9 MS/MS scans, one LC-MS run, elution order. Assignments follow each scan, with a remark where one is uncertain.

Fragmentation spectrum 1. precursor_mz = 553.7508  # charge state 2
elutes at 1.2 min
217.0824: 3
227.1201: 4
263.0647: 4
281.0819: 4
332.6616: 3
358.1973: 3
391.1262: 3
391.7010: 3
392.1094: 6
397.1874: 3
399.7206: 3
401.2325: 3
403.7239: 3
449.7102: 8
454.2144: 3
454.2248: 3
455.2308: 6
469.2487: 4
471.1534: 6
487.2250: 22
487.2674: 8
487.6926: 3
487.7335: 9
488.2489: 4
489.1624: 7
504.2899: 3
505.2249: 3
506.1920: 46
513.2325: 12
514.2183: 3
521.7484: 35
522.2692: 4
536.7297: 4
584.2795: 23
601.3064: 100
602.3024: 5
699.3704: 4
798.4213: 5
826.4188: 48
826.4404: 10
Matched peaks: 601.3064 b6+ | 826.4188 b8+ | 506.1920 y4+ | 521.7484 parent-CH4SO++ | 584.2795 b6-NH3+ | 487.2250 b9++ | 487.2674 b5+ | 489.1624 y4-NH3+ | 392.1094 y3-NH3+ | 798.4213 a8+ | 469.2487 b5-H2O+ | 263.0647 y2-H2O+ | 281.0819 y2+ | 391.1262 y3-H2O+ | 217.0824 y2-CH4SO+
Best hit: VRSGSNPQM(+15.99)D (confidence 0.90)
Calculated mass: 1105.4822 Da | Explained intensity: 73% | Bond coverage: 4 of 9

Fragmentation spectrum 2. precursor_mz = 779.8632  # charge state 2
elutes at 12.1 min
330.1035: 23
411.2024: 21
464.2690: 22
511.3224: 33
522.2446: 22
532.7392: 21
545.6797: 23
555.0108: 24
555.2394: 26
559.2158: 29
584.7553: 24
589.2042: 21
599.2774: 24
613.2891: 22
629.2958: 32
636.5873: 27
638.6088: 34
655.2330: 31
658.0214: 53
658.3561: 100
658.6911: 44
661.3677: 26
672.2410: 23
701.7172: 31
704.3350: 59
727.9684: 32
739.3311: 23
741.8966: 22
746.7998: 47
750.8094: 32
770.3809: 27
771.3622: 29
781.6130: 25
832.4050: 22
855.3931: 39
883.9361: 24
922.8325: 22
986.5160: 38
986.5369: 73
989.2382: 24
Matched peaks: 704.3350 y6+ | 855.3931 b8+ | 771.3622 parent-NH3++ | 599.2774 b6+ | 832.4050 y7+
Best hit: SQQTGPQQPQQFQG (confidence 0.60) / another sequence or form (confidence 0.40)

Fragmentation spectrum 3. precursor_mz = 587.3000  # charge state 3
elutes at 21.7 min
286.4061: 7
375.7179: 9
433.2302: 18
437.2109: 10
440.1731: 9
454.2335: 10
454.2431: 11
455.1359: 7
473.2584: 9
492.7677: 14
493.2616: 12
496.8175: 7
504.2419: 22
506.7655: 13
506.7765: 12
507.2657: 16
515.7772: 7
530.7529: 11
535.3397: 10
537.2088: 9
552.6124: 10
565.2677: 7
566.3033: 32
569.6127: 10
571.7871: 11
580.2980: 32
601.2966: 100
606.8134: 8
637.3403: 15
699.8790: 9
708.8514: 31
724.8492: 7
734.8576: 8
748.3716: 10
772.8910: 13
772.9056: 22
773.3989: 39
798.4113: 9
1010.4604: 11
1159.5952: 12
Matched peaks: 601.2966 y6+ | 580.2980 b10++ | 708.8514 y13++ | 504.2419 y5+ | 433.2302 b8++ | 637.3403 b6+ | 506.7655 b9++ | 772.8910 y14++ | 1159.5952 b10+ | 454.2431 PNGGK internal | 1010.4604 y9+ | 571.7871 b10-NH3++ | 748.3716 y7+ | 375.7179 b7++ | 798.4113 b15-NH3++
Best hit: SQKVGHLDFFPNGGKE (confidence 0.99)
Calculated mass: 1758.8689 Da | Explained intensity: 51% | Bond coverage: 8 of 15

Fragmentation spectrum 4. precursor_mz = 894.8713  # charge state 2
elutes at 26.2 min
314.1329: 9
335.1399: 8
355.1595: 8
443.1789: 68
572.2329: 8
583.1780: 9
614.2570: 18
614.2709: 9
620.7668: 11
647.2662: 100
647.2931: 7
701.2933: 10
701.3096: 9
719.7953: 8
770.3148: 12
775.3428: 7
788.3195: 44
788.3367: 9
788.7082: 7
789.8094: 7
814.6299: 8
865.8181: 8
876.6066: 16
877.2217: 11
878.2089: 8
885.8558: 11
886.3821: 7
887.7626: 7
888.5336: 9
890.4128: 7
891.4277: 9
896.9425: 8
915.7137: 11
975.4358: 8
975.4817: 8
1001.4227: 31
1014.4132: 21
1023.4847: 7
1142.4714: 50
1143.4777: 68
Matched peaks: 647.2662 y5+ | 443.1789 PSEE internal | 1143.4777 b10+ isotope | 1142.4714 b10+ | 788.3195 b7+ | 1001.4227 y8+ | 1014.4132 b9+ | 614.2570 b5+ | 770.3148 b7-H2O+ | 885.8558 parent-H2O++ | 701.2933 b6+ | 314.1329 SPE internal | 355.1595 PEQ internal | 719.7953 b13-NH3++
Best hit: HDFDVSSPEQPSEEW (confidence 0.90)
Calculated mass: 1787.7275 Da | Explained intensity: 67% | Bond coverage: 5 of 14

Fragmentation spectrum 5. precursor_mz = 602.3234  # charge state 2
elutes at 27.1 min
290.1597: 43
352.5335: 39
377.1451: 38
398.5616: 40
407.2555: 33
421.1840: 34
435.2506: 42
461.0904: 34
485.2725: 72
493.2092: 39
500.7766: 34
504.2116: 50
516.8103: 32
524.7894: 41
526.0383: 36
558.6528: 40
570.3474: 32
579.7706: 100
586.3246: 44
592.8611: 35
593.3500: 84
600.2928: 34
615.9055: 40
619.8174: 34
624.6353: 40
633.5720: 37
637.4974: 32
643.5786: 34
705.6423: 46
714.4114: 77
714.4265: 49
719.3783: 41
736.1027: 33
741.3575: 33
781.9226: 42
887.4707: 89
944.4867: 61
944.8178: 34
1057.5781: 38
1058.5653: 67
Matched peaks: 887.4707 b9+ | 714.4114 y7+ | 485.2725 y5+ | 944.4867 b10+ | 586.3246 y6+ | 719.3783 b7+ | 1057.5781 b11+ | 377.1451 b4+
Best hit: GFGDLKTPAGLQ (confidence 0.99)
Calculated mass: 1202.6295 Da | Explained intensity: 25% | Bond coverage: 7 of 11

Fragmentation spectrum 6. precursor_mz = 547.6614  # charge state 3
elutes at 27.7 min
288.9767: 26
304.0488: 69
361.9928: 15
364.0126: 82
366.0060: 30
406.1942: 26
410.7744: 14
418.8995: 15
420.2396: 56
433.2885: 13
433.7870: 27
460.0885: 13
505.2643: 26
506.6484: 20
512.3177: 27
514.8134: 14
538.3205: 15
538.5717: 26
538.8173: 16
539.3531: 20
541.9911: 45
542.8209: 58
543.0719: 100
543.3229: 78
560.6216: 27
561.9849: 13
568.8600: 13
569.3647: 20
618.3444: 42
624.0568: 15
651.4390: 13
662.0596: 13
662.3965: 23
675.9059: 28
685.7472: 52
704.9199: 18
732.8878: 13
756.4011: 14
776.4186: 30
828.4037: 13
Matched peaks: 543.3229 y11-H2O++ | 541.9911 parent-NH3+++ | 618.3444 y6+ | 776.4186 y8+ | 675.9059 b13++ | 512.3177 b10++ | 505.2643 y5+ | 406.1942 y4+ | 433.2885 b8++ | 568.8600 b11++ | 651.4390 b6+
Best hit: RPGVKLTLSALVDGKS (confidence 0.90)
Calculated mass: 1639.9621 Da | Explained intensity: 29% | Bond coverage: 6 of 15

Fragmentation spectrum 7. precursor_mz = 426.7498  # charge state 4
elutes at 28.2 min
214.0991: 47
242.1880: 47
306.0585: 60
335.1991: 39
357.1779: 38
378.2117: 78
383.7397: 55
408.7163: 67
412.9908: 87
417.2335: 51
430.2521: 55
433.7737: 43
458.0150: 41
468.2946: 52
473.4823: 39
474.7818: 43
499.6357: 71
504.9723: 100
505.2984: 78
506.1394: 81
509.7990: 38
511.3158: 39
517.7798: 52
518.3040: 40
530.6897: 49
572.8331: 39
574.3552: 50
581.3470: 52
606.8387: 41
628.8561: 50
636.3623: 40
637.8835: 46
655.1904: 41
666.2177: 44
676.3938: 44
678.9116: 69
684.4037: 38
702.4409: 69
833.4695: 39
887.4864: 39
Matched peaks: 408.7163 y7-NH3++ | 581.3470 y10++ | 468.2946 y12+++ | 417.2335 y7++ | 242.1880 y2-H2O+ | 637.8835 y11++ | 572.8331 y10-NH3++ | 833.4695 y7+ | 684.4037 y6-H2O+
Best hit: (+42.01)-MQKIKSLMTRQGLK (confidence 0.65) / another sequence or form (confidence 0.35)

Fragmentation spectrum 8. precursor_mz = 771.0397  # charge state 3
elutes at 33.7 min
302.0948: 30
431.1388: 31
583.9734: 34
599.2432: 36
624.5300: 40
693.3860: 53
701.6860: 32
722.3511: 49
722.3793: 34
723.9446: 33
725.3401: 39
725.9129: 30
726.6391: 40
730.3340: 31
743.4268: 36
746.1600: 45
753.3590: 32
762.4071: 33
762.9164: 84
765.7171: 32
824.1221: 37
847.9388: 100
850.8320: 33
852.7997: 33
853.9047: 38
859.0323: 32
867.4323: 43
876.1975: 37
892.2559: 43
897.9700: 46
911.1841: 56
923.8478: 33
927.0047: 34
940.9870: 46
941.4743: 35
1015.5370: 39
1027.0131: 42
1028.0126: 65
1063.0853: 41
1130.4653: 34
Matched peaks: 847.9388 y15++ | 940.9870 y17++ | 1027.0131 y19++ | 431.1388 b4+
Best hit: (+42.01)-SEGDSVGDSVHGKPSVVYRFF (confidence 0.60) / another sequence or form (confidence 0.40)

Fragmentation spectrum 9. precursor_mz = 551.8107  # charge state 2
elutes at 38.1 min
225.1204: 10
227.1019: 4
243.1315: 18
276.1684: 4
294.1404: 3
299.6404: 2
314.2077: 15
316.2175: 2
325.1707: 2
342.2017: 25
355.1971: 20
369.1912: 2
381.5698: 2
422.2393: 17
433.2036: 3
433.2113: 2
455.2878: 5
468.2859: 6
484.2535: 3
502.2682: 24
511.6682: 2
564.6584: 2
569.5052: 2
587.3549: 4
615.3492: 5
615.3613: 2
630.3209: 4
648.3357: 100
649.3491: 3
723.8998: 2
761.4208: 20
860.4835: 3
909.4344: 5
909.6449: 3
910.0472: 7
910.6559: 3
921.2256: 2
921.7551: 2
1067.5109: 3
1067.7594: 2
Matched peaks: 648.3357 y6+ | 342.2017 b3+ | 502.2682 LMEK internal | 761.4208 y7+ | 243.1315 b2+ | 422.2393 b7++ | 314.2077 a3+ | 225.1204 b2-H2O+ | 455.2878 b4+ | 630.3209 y6-H2O+ | 860.4835 y8+
Best hit: LEVLMEKAVA (confidence 0.80) / another sequence or form (confidence 0.20)

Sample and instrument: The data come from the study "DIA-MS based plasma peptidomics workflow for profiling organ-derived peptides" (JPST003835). The analysed material came from Mus musculus. Sample conditions: material: pancreas; extract: endogenous peptide extract. These are peptides measured without any protease digest. Measurements were performed with timsTOF HT as the instrument.